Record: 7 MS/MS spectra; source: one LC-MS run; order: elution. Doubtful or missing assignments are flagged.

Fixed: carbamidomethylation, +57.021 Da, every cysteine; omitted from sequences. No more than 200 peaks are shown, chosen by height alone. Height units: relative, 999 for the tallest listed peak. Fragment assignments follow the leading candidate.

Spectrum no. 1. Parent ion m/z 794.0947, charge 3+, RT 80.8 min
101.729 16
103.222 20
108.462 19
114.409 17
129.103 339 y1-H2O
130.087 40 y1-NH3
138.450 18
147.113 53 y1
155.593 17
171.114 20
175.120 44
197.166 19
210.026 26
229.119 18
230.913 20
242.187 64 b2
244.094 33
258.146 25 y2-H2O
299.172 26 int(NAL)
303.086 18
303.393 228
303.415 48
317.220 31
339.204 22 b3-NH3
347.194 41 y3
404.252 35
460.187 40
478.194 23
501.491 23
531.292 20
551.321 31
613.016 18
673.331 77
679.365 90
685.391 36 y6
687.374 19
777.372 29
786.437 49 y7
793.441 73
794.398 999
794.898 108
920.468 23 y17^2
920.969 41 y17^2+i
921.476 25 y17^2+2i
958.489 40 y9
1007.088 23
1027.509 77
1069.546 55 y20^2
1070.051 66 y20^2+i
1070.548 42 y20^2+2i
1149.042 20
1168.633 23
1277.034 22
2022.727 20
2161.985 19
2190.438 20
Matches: {"LKNALANSPQRLDGDTPLQAEK picked at isotope +1": 0.90}
Theoretical neutral mass: 2378.2554 Da

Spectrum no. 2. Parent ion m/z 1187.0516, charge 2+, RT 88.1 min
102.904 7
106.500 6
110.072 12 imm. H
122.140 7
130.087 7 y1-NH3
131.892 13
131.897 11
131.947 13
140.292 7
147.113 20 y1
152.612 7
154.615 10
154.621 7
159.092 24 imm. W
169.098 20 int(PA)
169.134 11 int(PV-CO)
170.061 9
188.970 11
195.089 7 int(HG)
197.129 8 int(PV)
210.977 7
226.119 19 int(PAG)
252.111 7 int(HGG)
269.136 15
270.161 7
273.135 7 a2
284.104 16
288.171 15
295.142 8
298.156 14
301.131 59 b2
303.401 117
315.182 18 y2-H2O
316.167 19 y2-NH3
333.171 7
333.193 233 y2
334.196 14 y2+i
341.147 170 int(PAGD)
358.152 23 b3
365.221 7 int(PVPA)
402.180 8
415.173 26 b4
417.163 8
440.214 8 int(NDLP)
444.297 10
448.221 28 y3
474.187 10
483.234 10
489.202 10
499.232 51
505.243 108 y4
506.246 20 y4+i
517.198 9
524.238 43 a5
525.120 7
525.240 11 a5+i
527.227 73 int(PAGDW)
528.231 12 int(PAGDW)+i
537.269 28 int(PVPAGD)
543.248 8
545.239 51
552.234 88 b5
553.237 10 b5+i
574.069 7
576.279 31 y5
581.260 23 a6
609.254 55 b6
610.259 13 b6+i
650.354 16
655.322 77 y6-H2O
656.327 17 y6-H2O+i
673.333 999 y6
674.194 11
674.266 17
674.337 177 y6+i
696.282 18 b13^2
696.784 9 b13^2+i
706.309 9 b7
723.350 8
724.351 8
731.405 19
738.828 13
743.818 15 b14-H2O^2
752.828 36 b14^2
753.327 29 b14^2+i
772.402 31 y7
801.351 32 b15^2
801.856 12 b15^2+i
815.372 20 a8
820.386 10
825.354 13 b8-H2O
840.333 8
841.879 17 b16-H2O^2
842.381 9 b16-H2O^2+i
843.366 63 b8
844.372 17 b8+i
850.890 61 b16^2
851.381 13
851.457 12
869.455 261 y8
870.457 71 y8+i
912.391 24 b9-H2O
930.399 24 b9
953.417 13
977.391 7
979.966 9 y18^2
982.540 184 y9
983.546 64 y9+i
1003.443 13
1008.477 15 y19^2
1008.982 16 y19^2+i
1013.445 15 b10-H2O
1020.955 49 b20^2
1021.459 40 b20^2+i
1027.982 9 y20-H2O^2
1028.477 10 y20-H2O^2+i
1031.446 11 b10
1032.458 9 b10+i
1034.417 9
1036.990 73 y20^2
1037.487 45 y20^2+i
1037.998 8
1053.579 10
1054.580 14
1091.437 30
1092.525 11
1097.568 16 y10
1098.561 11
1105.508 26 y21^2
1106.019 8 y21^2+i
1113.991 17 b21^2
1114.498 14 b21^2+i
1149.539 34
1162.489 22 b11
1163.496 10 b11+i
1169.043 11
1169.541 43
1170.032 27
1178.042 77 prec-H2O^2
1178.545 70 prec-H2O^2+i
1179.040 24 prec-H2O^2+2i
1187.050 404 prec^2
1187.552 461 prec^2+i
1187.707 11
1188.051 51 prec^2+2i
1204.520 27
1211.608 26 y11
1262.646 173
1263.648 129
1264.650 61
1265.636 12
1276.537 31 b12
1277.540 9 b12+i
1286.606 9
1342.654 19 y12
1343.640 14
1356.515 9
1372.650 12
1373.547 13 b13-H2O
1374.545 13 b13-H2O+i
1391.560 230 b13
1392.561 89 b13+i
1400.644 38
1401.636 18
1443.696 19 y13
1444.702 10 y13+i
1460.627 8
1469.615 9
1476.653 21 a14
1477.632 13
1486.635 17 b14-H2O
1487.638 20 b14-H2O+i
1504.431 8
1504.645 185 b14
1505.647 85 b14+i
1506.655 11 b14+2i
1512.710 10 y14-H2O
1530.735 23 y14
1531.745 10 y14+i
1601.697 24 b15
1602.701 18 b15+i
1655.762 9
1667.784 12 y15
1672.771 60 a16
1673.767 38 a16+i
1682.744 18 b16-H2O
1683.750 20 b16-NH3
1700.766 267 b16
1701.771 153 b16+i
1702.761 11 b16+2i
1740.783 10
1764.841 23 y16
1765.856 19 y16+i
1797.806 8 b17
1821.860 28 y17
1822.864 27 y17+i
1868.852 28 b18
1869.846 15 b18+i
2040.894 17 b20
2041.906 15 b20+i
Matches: {"YHGGHGPHSTMNDLPVPAGDWK": 0.99}
Theoretical neutral mass: 2372.0756 Da | Specificity: one end was not made by the enzyme

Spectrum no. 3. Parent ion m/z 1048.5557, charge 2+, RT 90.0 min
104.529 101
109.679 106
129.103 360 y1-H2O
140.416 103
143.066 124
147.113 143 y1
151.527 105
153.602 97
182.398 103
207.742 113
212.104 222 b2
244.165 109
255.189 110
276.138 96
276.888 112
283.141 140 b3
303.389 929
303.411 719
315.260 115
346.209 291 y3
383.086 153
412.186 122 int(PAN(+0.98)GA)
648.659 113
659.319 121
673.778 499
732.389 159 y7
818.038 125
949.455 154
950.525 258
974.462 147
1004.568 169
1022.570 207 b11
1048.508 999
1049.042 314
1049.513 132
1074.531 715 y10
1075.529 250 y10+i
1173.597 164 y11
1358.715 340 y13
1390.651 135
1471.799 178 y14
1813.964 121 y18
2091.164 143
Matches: {"NPAN(+0.98)GAVIGKVPNMTVADAQK": 0.90}
Theoretical neutral mass: 2095.0732 Da

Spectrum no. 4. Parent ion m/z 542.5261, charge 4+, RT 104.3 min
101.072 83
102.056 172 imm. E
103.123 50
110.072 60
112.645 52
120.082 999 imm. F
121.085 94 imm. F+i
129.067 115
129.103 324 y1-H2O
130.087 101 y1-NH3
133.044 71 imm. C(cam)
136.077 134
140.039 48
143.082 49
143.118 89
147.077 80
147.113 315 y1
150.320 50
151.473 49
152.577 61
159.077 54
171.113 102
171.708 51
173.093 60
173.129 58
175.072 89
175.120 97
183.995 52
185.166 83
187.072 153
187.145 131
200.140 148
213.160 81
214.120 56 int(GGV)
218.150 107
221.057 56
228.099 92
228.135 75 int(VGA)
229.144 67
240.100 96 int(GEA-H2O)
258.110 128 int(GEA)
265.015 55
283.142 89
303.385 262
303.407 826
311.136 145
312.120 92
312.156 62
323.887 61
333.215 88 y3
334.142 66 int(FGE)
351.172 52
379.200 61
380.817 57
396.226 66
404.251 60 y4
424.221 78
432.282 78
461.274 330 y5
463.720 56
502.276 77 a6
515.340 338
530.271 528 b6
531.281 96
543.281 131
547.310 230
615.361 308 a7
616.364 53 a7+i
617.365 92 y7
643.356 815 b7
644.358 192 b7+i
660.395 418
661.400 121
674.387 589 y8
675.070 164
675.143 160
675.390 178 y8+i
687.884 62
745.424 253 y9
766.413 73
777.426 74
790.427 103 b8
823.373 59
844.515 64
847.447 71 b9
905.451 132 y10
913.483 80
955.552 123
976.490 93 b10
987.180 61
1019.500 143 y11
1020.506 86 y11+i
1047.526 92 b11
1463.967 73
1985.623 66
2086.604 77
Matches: {"RGTSAGLFGEAVNCAGGVGASVK picked at isotope +2": 0.90, "RGTSAGLFGEAVN(+0.98)CAGGVGASVK picked at isotope +1": 0.10}
Theoretical neutral mass: 2164.0695 Da

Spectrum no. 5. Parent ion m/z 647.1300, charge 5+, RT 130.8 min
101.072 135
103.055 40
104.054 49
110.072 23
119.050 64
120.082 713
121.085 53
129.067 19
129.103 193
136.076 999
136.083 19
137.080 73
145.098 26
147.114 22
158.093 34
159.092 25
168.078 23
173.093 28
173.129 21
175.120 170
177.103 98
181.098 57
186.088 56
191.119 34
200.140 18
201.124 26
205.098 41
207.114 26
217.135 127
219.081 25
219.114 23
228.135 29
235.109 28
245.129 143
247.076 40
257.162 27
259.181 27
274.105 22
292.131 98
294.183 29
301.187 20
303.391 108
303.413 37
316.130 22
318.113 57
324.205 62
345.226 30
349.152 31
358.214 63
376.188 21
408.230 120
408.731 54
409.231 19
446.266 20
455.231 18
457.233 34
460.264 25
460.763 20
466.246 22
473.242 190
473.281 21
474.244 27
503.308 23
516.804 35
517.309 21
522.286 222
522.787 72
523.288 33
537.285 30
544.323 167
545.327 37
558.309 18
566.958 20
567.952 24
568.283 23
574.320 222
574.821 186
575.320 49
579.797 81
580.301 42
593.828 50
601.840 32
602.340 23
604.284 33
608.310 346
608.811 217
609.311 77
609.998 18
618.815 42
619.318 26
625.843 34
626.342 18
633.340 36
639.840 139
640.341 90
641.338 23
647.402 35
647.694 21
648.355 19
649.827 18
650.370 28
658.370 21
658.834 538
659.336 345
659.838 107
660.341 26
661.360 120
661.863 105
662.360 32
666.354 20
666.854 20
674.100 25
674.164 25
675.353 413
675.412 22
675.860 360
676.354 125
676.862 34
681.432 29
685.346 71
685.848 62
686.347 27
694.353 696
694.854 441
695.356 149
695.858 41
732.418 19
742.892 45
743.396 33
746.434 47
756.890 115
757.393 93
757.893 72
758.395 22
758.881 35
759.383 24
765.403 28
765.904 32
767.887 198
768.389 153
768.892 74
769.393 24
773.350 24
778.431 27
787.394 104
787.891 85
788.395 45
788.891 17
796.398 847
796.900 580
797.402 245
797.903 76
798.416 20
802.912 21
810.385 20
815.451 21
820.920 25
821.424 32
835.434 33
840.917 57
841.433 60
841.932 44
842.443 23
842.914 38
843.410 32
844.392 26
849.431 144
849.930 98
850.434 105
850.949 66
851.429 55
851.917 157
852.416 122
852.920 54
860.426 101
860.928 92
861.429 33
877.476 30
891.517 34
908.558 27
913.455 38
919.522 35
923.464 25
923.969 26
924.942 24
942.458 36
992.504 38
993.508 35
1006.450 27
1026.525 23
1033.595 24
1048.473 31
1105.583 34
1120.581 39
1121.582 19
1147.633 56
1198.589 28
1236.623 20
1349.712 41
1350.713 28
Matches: unidentified

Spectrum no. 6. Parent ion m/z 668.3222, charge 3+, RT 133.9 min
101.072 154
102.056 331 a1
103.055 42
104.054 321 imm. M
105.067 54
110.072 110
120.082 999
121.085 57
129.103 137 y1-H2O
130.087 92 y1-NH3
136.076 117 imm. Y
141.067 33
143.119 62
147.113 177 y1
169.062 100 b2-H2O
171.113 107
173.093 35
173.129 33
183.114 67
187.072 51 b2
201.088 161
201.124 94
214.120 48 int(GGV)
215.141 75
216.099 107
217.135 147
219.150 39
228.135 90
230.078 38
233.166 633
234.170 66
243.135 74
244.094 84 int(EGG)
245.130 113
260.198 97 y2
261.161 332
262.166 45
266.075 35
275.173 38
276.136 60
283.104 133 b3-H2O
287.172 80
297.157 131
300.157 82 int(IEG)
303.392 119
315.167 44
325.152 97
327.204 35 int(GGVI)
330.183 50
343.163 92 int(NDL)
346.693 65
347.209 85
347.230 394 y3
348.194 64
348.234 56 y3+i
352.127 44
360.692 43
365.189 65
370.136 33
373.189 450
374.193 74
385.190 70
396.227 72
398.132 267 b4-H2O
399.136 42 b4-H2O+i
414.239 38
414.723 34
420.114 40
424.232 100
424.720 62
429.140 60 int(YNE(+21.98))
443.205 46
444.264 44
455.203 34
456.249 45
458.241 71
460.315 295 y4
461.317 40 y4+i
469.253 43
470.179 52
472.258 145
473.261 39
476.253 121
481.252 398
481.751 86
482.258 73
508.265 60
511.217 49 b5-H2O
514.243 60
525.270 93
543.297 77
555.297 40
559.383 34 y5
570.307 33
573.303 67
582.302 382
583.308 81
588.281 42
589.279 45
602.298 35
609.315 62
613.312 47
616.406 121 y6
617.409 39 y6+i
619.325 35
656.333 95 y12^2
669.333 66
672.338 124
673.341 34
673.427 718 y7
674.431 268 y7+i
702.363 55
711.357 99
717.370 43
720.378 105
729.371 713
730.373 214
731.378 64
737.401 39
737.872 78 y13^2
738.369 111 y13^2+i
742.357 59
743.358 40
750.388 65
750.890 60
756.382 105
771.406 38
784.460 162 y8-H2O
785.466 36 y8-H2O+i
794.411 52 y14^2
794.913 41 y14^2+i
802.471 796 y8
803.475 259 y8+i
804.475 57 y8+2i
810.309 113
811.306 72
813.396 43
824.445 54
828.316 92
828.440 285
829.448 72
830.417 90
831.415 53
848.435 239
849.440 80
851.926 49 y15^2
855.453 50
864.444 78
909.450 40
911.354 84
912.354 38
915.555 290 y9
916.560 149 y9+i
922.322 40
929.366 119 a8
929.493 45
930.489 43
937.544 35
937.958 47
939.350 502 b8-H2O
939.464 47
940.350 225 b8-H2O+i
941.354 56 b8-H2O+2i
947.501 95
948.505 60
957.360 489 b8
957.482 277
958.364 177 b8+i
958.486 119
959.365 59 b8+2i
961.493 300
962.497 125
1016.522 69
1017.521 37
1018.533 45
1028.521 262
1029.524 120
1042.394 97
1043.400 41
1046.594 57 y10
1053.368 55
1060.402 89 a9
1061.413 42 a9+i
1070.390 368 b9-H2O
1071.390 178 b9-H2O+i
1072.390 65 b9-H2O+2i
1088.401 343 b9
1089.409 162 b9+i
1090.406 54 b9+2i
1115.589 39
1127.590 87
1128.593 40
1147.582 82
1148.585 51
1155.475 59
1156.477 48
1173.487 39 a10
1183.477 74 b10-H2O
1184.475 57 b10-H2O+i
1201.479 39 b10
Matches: {"EGNDLYNEMIEGGVISLK with a sodium ion in place of a proton (+21.982 Da) (unlocalised)": 0.90}

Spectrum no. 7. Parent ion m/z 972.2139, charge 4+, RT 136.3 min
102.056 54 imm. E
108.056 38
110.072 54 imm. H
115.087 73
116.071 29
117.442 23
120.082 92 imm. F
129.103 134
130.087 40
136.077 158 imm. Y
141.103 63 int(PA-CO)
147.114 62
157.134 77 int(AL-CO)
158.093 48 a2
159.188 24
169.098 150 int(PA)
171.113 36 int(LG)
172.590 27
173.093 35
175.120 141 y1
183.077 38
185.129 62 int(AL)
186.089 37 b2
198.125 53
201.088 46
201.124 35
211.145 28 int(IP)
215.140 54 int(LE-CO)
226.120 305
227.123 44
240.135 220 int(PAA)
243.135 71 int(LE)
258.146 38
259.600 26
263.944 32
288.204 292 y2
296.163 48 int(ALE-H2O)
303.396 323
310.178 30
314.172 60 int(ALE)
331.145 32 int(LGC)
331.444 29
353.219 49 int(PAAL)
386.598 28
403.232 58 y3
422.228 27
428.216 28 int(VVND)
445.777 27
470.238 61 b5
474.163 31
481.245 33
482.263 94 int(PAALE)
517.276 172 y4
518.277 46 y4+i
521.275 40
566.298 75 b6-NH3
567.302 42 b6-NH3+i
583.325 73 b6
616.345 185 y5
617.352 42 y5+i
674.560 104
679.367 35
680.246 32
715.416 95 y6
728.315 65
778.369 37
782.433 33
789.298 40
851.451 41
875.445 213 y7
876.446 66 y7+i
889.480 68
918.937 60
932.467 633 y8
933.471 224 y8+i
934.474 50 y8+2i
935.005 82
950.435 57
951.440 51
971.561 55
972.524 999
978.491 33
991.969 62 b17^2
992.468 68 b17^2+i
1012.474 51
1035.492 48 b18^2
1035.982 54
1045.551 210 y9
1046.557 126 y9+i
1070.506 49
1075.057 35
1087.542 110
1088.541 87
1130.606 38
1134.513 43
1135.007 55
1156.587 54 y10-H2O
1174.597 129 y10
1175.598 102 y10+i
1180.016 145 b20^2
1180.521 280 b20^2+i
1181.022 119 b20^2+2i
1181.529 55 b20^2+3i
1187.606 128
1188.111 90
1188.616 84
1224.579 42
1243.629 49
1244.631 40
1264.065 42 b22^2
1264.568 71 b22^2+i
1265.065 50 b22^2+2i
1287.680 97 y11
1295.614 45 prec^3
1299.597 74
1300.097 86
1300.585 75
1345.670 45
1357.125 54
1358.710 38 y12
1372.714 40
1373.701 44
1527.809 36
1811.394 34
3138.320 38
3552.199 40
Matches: {"NAGNLIPHAQHFQDEYFSCEPAALELGCVVNDIR picked at isotope +1": 0.99}
Theoretical neutral mass: 3883.8046 Da

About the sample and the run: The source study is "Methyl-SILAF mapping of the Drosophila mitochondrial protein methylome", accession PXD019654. The specimen is from Drosophila melanogaster. The study maps mitochondrial protein methylation in Drosophila larvae using stable isotope labelling of amino acids in flies (methyl-SILAF) on holidic food. These runs appear to test whether folate species contribute methyl groups to proteins: larvae were fed heavy-labelled serine and total lysates were compared with a background run. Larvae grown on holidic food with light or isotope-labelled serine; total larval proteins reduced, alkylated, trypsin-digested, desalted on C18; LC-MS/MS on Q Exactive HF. For digestion, trypsin was used. Fragmentation technique: HCD.